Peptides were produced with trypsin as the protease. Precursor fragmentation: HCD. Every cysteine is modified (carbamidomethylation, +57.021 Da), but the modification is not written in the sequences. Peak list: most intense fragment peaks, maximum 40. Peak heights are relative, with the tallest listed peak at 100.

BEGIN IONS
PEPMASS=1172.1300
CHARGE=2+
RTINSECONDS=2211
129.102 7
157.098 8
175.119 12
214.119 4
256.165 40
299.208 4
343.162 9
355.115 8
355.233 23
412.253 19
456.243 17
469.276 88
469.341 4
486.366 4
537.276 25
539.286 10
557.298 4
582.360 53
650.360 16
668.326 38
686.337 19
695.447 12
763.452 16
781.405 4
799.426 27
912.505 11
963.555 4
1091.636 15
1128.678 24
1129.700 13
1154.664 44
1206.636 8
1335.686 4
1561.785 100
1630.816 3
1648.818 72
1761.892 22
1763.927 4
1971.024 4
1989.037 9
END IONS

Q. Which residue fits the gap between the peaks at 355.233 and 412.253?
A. A difference of 57.020 is observed; it matches glycine (G), residue mass 57.021.

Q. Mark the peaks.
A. y1 +R 175.119 | y4 +SQF 537.276 | y5 +L 650.360 | y6 +L 763.452 | y8 +SL 963.555 | y9 +Q 1091.636 | y10 +D 1206.636 | y11 +E 1335.686 | y13 +PE 1561.785 | y13(2+) 781.405 | y14 +S 1648.818 | y15 +L 1761.892 | y18 +GGL 1989.037 | b1 +(carb)-L 157.098 | b2 +V 256.165 | b3 +V 355.233 | b4 +G 412.253 | b5 +G 469.276 | b6 +L 582.360 | b7 +L 695.447 | y14-H2O 1630.816 | y18-H2O 1971.024 | a1 129.102 | internal VGG 214.119

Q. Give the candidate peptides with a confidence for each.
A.
#1 (carb)-LVVGGLLSPEEDQSLLLSQFR, near certain

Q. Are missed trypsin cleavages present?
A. No.

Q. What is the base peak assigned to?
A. The identity of the m/z 1561.785 peak is y13: the last 13 residues (PEEDQSLLLSQFR), charge 1+.

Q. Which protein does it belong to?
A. Nucleolar complex protein 4 homolog (NOC4L, Q9BVI4), residues 152 to 172.